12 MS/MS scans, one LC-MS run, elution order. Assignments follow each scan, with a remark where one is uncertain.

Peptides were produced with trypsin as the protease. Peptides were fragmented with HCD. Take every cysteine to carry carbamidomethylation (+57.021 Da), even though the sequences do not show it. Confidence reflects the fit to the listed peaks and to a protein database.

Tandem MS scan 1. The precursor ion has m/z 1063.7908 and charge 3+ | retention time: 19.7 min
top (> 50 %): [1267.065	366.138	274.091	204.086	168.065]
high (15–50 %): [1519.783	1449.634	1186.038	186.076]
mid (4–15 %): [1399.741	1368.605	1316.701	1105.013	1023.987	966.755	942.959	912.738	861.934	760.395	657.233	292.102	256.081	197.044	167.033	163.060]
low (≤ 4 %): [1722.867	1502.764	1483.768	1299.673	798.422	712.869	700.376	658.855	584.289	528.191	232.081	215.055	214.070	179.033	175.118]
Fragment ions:
* 175.118 = y1 +R
* 584.289 = y5
* 798.422 = y7 +TL
* 168.065 = HexNAc-2H2O
* 186.076 = HexNAc-H2O
* 204.086 = HexNAc
* 274.091 = NeuAc-H2O
* 292.102 = NeuAc
* 366.138 = HexHexNAc
* 528.191 = Hex2HexNAc
* 657.233 = HexHexNAcNeuAc
* 658.855 = Y0^2
* 760.395 = Y1^2
* 861.934 = Y2^2
* 942.959 = Y3^2
* 1023.987 = Y4^2
* 1105.013 = Y5^2
* 1316.701 = Y0
* 1519.783 = Y1
* 1722.867 = Y2
Leading candidate: KLNYTLSQGHR plus an N-glycan near 1873 Da; its composition is open
Assignment confidence: 90%

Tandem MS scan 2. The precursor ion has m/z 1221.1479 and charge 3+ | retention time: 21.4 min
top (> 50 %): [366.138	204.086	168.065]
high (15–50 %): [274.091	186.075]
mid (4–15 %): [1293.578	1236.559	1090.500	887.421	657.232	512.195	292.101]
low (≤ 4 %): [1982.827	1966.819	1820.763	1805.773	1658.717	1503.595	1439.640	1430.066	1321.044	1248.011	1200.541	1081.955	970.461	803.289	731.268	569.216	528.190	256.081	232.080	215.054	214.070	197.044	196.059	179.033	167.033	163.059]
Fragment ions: no ion series assigned
Leading candidate: none found

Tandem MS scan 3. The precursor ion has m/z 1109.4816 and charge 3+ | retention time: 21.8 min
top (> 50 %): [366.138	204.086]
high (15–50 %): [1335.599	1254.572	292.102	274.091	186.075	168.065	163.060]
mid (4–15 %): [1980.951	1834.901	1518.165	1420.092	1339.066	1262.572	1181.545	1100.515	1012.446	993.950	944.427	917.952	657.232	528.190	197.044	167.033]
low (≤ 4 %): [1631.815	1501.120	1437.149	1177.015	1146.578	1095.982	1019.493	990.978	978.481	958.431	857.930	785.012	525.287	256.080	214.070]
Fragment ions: no ion series assigned
Leading candidate: unidentified

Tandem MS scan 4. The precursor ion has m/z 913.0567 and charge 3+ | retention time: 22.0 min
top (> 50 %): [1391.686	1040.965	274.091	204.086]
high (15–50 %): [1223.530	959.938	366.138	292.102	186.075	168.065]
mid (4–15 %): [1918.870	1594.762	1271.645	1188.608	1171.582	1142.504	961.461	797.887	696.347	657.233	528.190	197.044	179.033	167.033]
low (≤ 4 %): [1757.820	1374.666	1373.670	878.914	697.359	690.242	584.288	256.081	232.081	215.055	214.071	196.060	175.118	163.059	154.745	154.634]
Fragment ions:
* 175.118 = y1 +R
* 584.288 = y5
* 168.065 = HexNAc-2H2O
* 186.075 = HexNAc-H2O
* 204.086 = HexNAc
* 274.091 = NeuAc-H2O
* 292.102 = NeuAc
* 366.138 = HexHexNAc
* 528.190 = Hex2HexNAc
* 657.233 = HexHexNAcNeuAc
* 696.347 = Y1^2
* 797.887 = Y2^2
* 878.914 = Y3^2
* 959.938 = Y4^2
* 1040.965 = Y5^2
* 1188.608 = Y0
* 1391.686 = Y1
* 1594.762 = Y2
* 1918.870 = Y4
Leading candidate: LN[Glycan:HexNAc3Hex4NeuAc1]YTLSQGHR
Assignment confidence: 90%
Mass error: -0.5 ppm; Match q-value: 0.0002; Stretches of unproven order: L1-L5, S6-H9

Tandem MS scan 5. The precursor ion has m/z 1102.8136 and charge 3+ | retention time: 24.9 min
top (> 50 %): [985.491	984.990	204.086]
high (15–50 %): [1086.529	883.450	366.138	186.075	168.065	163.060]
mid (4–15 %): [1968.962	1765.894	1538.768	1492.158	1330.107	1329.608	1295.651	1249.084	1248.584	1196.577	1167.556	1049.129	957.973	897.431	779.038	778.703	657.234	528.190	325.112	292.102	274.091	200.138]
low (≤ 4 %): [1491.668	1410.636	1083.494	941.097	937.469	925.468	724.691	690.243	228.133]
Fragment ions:
* 897.431 = y8
* 1083.494 = y10 +AD
* 1196.577 = y11 +L
* 1295.651 = y12 +V
* 1538.768 = y15 +SGV
* 228.133 = b2 +NI
* 200.138 = a2
* 168.065 = HexNAc-2H2O
* 186.075 = HexNAc-H2O
* 204.086 = HexNAc
* 366.138 = HexHexNAc
* 528.190 = Hex2HexNAc
* 724.691 = Y2^3
* 778.703 = Y3^3
* 883.450 = Y0^2
* 984.990 = Y1^2
* 1086.529 = Y2^2
* 1167.556 = Y3^2
* 1248.584 = Y4^2
* 1329.608 = Y5^2
* 1765.894 = Y0
* 1968.962 = Y1
* 779.038 = Y3^3 iso1
* 985.491 = Y1^2 iso1
* 1249.084 = Y4^2 iso1
* 1330.107 = Y5^2 iso1
Leading candidate: NISGVVLADHSGAFHNK carrying about 1541 Da of N-glycan of unsettled composition
Assignment confidence: 90%

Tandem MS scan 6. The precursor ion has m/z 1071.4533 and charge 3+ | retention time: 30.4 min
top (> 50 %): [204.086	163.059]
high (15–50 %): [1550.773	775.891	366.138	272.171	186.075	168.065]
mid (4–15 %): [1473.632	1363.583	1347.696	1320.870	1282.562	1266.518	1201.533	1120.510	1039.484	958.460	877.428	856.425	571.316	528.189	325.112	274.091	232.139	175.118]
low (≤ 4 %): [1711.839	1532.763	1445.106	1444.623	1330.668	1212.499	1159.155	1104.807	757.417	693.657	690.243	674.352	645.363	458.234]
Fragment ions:
* 175.118 = y1 +R
* 232.139 = y2 +G
* 645.363 = y6
* 168.065 = HexNAc-2H2O
* 186.075 = HexNAc-H2O
* 204.086 = HexNAc
* 366.138 = HexHexNAc
* 528.189 = Hex2HexNAc
* 674.352 = Y0^2
* 775.891 = Y1^2
* 877.428 = Y2^2
* 958.460 = Y3^2
* 1039.484 = Y4^2
* 1120.510 = Y5^2
* 1347.696 = Y0
* 1550.773 = Y1
Leading candidate: ALGFENATQALGR plus an N-glycan near 1865 Da; its composition is open
Assignment confidence: 90%

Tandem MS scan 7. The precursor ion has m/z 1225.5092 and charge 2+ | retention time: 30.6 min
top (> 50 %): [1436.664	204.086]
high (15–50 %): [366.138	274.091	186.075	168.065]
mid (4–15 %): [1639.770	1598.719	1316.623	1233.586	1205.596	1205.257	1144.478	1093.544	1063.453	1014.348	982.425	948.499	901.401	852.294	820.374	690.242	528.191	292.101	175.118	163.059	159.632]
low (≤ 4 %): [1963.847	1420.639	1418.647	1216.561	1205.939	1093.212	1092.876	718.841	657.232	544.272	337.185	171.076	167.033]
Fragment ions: no ion series assigned
Leading candidate: unknown

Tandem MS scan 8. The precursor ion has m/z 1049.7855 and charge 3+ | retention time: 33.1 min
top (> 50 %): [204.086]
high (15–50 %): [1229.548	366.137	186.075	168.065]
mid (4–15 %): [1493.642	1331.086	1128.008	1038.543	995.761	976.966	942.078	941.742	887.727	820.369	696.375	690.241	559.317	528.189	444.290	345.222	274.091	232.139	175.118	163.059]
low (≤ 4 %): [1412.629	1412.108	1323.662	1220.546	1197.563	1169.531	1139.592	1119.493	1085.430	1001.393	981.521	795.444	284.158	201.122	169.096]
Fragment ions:
* 175.118 = y1 +R
* 232.139 = y2 +G
* 345.222 = y3 +L
* 444.290 = y4 +V
* 559.317 = y5 +D
* 696.375 = y6 +H
* 795.444 = y7 +V
* 981.521 = y8 +W
* 1038.543 = y9 +G
* 1139.592 = y10 +T
* 201.122 = b2 +VT
* 284.158 = b3-H2O
* 168.065 = HexNAc-2H2O
* 186.075 = HexNAc-H2O
* 204.086 = HexNAc
* 366.137 = HexHexNAc
* 528.189 = Hex2HexNAc
* 887.727 = Y2^3
* 941.742 = Y3^3
* 995.761 = Y4^3
* 1128.008 = Y0^2
* 1229.548 = Y1^2
* 1331.086 = Y2^2
* 1412.108 = Y3^2
* 942.078 = Y3^3 iso1
Leading candidate: VTTYCNETM[Oxidation]TGWVHDVLGR plus an N-glycan near 892 Da; its composition is open
Assignment confidence: 90%

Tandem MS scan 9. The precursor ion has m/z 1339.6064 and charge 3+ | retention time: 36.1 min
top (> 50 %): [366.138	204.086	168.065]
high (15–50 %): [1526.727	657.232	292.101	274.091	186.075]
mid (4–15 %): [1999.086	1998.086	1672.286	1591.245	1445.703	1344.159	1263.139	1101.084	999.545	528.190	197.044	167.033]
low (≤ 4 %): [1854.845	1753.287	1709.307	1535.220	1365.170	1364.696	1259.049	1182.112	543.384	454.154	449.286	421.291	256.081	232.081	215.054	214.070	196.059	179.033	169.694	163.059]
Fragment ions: no ion series assigned
Leading candidate: no peptide assigned

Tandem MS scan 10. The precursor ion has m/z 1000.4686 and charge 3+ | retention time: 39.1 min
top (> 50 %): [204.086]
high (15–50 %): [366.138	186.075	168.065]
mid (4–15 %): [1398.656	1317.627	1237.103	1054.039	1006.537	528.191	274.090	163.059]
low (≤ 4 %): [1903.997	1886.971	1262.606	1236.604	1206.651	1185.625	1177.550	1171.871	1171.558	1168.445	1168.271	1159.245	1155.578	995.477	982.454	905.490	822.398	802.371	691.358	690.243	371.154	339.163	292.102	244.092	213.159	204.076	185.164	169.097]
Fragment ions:
* 691.358 = y6
* 905.490 = y8 +TL
* 1006.537 = y9 +T
* 1206.651 = y11 +SL
* 244.092 = b2 +QD
* 339.163 = b3-H2O
* 168.065 = HexNAc-2H2O
* 186.075 = HexNAc-H2O
* 204.086 = HexNAc
* 366.138 = HexHexNAc
* 528.191 = Hex2HexNAc
* 1054.039 = Y1^2
* 1155.578 = Y2^2
* 1236.604 = Y3^2
* 1317.627 = Y4^2
* 1398.656 = Y5^2
* 1903.997 = Y0
* 1237.103 = Y3^2 iso1
Leading candidate: QDILNNSLTTLSQDITK plus an N-glycan near 1095 Da; its composition is open
Assignment confidence: 90%

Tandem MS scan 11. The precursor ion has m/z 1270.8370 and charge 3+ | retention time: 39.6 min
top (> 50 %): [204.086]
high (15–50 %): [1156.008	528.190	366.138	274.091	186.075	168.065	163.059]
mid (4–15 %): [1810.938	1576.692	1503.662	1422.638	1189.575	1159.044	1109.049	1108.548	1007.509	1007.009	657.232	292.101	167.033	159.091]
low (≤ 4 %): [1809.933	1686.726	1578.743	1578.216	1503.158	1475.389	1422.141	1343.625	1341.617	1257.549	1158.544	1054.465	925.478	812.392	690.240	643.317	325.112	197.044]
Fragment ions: no ion series assigned
Leading candidate: none found

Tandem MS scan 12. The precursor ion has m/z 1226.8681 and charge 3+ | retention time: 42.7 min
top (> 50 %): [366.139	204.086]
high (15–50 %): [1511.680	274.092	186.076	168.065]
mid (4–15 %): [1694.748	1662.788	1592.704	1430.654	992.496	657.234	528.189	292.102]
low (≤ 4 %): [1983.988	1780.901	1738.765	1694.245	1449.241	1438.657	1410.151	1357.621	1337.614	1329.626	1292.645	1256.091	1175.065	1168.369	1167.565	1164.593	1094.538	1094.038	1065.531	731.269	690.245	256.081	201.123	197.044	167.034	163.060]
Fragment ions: no ion series assigned
Leading candidate: unknown